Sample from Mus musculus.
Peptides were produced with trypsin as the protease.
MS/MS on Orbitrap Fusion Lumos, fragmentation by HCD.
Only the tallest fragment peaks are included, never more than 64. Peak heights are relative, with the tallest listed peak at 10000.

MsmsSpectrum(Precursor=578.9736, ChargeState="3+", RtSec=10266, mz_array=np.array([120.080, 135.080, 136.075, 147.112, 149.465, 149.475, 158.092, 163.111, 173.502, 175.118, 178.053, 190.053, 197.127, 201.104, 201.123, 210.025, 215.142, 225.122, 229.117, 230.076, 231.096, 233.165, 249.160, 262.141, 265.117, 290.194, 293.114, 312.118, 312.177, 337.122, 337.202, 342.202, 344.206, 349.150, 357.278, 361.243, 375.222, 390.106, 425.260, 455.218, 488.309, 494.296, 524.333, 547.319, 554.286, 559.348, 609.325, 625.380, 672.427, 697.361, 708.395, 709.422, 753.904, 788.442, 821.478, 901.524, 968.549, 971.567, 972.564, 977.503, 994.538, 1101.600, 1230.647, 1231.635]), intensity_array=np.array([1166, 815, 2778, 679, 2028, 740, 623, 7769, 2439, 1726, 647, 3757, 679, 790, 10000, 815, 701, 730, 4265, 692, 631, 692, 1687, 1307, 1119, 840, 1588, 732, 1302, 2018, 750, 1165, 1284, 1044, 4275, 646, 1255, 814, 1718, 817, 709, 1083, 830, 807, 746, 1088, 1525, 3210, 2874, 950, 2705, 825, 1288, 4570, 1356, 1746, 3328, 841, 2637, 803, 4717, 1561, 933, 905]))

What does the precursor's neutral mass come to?
1733.899 Da, the result of (m/z minus 1.00728) times 3.

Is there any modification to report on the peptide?
No modifications to list.

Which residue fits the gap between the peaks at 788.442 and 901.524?
Gap: 113.082 | Match: leucine or isoleucine (L/I) | Residue mass: 113.084

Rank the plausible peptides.
- DLLYEEALYTVLHR | 0.99

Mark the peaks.
imm. Y (136.075), y1-NH3 (158.092), y1 (175.118), a2 (201.123), b2 (229.117), y2 (312.177), b3 (342.202), y3 (425.260), y4 (524.333), y5 (625.380), y11++ (697.361), y12++ (753.904), y6 (788.442), y7 (901.524), y8 (972.564), y9 (1101.600), y10 (1230.647)
Another precursor seems to contribute: ELETVC[+57.0215]NDVLALLDK [z=3] - y1 (147.112), y2 (262.141), y3 (375.222), y4 (488.309), y5 (559.348), y6 (672.427)